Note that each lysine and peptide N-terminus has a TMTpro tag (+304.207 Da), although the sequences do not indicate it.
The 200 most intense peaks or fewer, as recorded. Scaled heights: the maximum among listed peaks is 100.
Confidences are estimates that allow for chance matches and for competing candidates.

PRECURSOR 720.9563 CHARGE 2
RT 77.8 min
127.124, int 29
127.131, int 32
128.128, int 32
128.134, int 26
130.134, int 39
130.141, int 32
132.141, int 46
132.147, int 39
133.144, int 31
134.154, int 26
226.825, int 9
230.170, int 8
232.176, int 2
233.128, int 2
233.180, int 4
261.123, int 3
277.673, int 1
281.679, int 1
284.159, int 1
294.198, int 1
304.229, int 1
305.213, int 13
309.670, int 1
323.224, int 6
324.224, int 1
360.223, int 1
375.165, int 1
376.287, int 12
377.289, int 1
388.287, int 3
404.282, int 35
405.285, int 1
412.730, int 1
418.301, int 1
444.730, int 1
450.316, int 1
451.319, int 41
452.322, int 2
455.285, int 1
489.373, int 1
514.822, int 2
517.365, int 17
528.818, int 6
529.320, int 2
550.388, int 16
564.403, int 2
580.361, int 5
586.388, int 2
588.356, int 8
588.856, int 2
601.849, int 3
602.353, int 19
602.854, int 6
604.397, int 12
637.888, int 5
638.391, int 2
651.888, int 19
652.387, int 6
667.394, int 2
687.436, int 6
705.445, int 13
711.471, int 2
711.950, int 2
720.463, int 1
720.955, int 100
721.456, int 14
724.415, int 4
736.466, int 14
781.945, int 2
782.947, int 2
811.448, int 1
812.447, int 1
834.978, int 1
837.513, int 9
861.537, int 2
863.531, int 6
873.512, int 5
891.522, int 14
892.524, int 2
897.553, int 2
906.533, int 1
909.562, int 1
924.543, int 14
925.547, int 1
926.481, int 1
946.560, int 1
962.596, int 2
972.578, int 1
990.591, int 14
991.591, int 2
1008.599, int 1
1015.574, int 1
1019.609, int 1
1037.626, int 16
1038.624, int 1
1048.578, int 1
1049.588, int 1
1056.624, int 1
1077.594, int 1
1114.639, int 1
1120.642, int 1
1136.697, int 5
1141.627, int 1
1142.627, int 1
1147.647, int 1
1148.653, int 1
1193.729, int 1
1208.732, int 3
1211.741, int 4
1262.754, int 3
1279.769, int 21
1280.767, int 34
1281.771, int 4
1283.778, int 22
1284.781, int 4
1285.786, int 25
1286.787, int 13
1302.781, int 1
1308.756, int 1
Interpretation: VLSTWVK - almost certain
Calculated mass: 1439.8997 Da | Precursor error: -1.2 ppm | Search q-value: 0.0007 | Taxon: Bdellovibrio bacteriovorus | Precursor neutral mass: 1439.898 Da | Residues the ladder does not order: none
Peak annotations: 720.96 precursor^2, 132.14 tag reporter, 451.32 y1, 130.13 tag reporter, 132.15 tag reporter, 404.28 b1, 130.14 tag reporter, 127.13 tag reporter, 128.13 tag reporter, 133.14 tag reporter, 127.12 tag reporter, 128.13 tag reporter, 134.15 tag reporter, 517.37 b2, 550.39 y2, 1037.63 y6, 891.52 b5, 736.47 y3, 924.54 y5, 990.59 b6, 721.46 precursor^2 isotope, 305.21 whole tag, 705.45 b4, 376.29 a1, 604.40 b3, 837.51 y4, 863.53 a5, 687.44 b4-H2O, 873.51 b5-H2O, 452.32 y1 isotope, 892.52 b5 isotope, 586.39 b3-H2O, 711.95 precursor-H2O^2, 962.60 a6, 991.59 b6 isotope, 405.29 b1 isotope, 1038.62 y6 isotope, 925.55 y5 isotope, 972.58 b6-H2O, 489.37 a2, 377.29 a1 isotope, 375.17 internal-STW, 1019.61 y6-H2O, 906.53 y5-H2O

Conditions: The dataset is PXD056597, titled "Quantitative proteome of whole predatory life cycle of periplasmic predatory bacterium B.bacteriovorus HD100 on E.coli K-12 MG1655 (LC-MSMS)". The analysed material came from Bdellovibrio bacteriovorus HD100. Sample details: strain: HD100 and K-12 MG1655; material: cell pellet; genotype: wild type; medium: Ca/HEPES buffer. Peptides were generated by digestion with trypsin. Instrument = Orbitrap Fusion Lumos.